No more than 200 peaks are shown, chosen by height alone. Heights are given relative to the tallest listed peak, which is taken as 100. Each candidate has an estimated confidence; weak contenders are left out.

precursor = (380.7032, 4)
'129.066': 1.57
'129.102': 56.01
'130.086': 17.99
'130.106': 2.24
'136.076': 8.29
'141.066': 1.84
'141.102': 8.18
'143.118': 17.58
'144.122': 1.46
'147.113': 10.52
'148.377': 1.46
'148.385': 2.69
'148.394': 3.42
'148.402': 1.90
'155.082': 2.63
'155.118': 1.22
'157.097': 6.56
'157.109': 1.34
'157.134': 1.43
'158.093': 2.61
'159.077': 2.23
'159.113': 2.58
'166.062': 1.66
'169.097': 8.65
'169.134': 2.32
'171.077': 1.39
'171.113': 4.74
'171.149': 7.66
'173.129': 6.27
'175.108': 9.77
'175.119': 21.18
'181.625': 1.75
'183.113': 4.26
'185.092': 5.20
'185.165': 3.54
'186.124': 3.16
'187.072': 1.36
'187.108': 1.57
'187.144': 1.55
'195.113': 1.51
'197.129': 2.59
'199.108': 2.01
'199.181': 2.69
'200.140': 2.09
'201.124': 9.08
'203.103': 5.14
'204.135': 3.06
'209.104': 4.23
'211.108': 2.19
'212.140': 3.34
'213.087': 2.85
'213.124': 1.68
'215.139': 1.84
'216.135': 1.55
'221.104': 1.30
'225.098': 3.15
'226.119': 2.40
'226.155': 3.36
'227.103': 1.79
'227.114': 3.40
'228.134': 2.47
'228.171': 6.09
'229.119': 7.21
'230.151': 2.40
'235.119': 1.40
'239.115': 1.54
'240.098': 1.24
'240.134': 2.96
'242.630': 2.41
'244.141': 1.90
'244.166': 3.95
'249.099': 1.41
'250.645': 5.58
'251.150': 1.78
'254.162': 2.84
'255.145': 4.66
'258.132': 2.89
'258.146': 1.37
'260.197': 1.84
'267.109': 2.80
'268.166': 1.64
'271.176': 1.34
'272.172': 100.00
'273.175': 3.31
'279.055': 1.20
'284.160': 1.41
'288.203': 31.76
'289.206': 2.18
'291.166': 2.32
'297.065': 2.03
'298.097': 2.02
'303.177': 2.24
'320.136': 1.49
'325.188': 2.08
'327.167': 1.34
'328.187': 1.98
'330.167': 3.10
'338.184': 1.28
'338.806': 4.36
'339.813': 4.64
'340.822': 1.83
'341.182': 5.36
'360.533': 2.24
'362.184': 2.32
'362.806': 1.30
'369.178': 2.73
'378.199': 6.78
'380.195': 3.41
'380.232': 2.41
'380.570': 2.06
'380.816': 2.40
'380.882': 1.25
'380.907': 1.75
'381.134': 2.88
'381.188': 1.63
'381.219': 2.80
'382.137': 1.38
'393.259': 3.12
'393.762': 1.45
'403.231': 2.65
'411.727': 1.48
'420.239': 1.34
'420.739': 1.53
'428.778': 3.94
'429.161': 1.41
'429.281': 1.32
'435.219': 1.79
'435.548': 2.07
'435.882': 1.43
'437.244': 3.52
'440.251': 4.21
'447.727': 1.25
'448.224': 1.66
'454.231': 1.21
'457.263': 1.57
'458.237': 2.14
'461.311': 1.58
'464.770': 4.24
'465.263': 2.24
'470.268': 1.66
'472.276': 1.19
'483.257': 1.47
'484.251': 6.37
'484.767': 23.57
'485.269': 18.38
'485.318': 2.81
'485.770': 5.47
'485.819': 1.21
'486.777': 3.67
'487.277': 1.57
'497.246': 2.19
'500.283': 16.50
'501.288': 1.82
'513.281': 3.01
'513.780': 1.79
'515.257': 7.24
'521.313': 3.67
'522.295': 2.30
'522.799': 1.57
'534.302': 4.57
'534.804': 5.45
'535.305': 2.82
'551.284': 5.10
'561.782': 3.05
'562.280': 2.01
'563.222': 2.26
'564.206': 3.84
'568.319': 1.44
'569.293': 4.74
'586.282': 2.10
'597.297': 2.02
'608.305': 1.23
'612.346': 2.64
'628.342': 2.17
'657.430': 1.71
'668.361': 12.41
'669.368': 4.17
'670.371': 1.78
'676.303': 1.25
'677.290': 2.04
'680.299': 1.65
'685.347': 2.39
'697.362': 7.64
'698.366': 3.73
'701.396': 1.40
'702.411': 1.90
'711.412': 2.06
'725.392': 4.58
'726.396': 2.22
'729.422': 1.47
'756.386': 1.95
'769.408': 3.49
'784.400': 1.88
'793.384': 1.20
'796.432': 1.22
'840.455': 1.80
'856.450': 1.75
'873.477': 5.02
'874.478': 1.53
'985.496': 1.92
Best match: VVQAHEDIIHSSGK (fairly confident, 90%)
Calculated mass: 1518.7791 Da
Mass error: +3.0 ppm
Matched intensity: 17%
Bond coverage: 10 of 13
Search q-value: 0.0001
Precursor neutral mass: 1518.784 Da
Assigned peaks:
129.102: y1-18
130.086: y1-17
130.106: y1-18 isotope
147.113: y1
171.149: a2
186.124: y2-18
187.108: y2-17
204.135: y2
258.132: y5^2+
291.166: y3
378.199: y4
484.251: y9-18^2+
497.246: y5-18
515.257: y5
561.782: y10^2+
562.280: y10^2+ isotope
597.297: y11^2+
628.342: y6
856.450: y8
985.496: y9

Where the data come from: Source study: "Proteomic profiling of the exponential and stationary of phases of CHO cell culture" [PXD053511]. The sample was obtained from Cricetulus griseus. Recorded for this sample: strain: CHO-K1GS (non-antibody producing); material: cell pellet; medium: CD FortiCHO with 4 mM L-glutamine; treatment: cycloheximide before harvest; dose: 100 µg/ml for 5 min; time: 96 h (exponential phase). Proteins were proteolysed with trypsin. Mass spectrometer: Orbitrap Eclipse. Fragmentation method: HCD.